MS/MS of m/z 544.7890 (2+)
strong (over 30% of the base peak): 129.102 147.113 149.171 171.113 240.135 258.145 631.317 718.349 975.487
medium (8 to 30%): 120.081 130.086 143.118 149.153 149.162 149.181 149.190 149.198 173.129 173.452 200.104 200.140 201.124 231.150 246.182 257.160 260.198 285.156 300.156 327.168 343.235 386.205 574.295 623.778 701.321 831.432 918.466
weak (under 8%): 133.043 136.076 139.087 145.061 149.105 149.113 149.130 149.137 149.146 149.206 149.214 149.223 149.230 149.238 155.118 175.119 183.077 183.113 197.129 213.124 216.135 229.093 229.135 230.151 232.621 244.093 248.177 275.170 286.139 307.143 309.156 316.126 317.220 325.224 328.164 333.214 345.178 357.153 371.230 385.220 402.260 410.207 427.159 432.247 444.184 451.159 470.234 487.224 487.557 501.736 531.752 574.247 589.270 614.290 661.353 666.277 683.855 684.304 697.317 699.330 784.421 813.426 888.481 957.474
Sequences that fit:
1. IGSLSGGNQQK: 0.99
Mods: none | Elemental formula: C44H77N15O17 | Calculated monoisotopic mass: 1087.5622 Da | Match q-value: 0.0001 | From protein: Galactose/methyl galactoside import ATP-binding protein MglA (mglA, Q8REE1) | Position in protein: 398-408 | Precursor neutral mass: 1087.563 Da
Labelled peaks:
y7	718.35
y1-H2O	129.10
b3	258.15
y6	631.32
b2	171.11
y10	975.49
b3-H2O	240.14
y1	147.11
y1-NH3	130.09
y5	574.30
y7-NH3	701.32
y8	831.43
y9	918.47
y3-NH3	386.21
a4	343.24
y2-H2O	257.16
a2	143.12
y6-NH3	614.29
b4	371.23
y10-H2O	957.47
int(GGNQ)	357.15
int(SGGN)	316.13
y8-H2O	813.43
y3-H2O	385.22
int(GSLS)	345.18
a3	230.15
y2	275.17
int(GGN)	229.09

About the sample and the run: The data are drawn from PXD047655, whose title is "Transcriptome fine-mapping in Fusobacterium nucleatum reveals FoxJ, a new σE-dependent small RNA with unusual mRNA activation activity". The sample was prepared from Fusobacterium nucleatum subsp. nucleatum ATCC 23726. Recorded for this sample: strain: ATCC 23726; material: cells; genome: NZ_CP028109.1. Protein digestion was performed with trypsin. The instrument in this experiment was Orbitrap Fusion; ions were fragmented by HCD.